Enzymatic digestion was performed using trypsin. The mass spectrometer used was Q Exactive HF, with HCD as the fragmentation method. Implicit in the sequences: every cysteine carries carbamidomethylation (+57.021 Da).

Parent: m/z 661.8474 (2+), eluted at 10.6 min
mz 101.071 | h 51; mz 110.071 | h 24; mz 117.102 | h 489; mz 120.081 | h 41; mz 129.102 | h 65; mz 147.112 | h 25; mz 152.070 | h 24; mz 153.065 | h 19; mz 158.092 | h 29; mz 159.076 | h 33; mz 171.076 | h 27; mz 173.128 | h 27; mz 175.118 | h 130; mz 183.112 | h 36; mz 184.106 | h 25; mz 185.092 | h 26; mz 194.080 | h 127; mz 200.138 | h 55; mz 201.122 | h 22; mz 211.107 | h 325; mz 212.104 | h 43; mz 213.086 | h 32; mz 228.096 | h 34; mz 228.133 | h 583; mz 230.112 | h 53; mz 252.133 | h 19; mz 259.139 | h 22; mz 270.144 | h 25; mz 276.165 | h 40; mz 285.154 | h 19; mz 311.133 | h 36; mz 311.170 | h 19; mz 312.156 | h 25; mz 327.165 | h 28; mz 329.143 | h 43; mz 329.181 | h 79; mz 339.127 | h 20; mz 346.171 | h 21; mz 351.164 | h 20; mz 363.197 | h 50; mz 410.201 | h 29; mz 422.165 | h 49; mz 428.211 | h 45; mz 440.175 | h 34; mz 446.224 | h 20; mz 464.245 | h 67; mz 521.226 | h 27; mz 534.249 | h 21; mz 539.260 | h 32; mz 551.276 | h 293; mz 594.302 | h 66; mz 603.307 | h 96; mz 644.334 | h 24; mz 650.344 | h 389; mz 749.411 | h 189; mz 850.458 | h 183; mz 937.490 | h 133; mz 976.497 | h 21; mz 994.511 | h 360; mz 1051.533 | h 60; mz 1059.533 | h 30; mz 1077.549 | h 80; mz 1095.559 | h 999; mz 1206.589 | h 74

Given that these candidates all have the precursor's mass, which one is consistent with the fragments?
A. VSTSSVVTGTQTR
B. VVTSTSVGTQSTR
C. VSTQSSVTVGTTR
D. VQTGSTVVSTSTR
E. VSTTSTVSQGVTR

Answer D: VQTGSTVVSTSTR. Match counts for b and y ions: 2 for A, 3 for B, 2 for C, 13 for D and 2 for E.

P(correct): 99%
Explained peaks: y1 at 175.12 | y2 at 276.17 | y3 at 363.20 | y4 at 464.25 | y5 at 551.28 | y6 at 650.34 | y7 at 749.41 | y8 at 850.46 | y9 at 937.49 | y10 at 994.51 | y11 at 1095.56 | b2 at 228.13 | b3 at 329.18 | y1-NH3 at 158.09 | y2-NH3 at 259.14 | y3-NH3 at 346.17 | y5-NH3 at 534.25 | y10-H2O at 976.50 | y11-H2O at 1077.55 | y12-NH3 at 1206.59 | y12-H2O²⁺ at 603.31 | b2-NH3 at 211.11 | b3-H2O at 311.17 | b3-NH3 at 312.16 | a2 at 200.14 | internal TG at 159.08 | internal TV-CO at 173.13 | internal TV-H2O at 183.11 | internal TV at 201.12 | internal QT-H2O at 212.10 | internal QT at 230.11 | imm(Q) at 101.07